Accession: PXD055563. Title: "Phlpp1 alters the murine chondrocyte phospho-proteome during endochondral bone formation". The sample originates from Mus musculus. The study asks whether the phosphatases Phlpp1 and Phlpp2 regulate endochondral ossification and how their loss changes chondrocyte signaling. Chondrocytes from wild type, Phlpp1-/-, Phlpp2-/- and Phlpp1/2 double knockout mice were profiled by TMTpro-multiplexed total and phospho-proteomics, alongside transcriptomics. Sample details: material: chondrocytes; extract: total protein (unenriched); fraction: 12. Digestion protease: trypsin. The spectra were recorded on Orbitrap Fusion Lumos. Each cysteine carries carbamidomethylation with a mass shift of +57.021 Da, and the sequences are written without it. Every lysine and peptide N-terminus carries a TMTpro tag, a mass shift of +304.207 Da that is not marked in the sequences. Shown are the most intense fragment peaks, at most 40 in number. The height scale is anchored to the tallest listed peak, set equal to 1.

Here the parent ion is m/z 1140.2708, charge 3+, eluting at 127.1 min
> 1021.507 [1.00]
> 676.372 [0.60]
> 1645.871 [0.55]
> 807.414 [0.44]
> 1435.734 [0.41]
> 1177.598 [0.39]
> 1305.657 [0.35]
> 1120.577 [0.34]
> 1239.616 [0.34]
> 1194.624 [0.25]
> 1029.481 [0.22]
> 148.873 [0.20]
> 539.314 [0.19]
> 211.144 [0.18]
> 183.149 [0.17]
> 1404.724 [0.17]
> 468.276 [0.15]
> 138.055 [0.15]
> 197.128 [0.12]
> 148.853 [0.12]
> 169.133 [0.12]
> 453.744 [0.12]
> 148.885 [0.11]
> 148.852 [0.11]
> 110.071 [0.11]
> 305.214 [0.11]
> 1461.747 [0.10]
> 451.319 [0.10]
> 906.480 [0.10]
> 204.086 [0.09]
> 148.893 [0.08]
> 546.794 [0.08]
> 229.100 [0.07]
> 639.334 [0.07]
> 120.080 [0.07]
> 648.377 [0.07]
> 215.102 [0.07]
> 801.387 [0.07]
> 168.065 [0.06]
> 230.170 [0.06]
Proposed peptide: YAHMVDVGQVGVNVPIPVPLPMFSFTGSR (0.99)
Mods: only the fixed ones
Chemical formula: C151[13C]7H245N37[15N]2O41S2
Monoisotopic mass: 3417.7902 Da
Error: +0.1 ppm
Matched intensity: 82%
Backbone bonds with an ion: 16 of 28
Neutral mass: 3417.791 Da
Ion assignments: y7 801.387; y9 1029.481; y11 1239.616; y13 1435.734; y15 1645.871; b1 468.276; b2 539.314; b3 676.372; b4 807.414; b5 906.480; b5²⁺ 453.744; b6 1021.507; b7 1120.577; b8 1177.598; b9 1305.657; b10 1404.724; b11 1461.747; a3 648.377; int VP-CO 169.133; int PI-CO 183.149; int VP 197.128; int PI 211.144; int VD 215.102; int PM 229.100; imm H 110.071; imm F 120.080; cleaved tag 305.214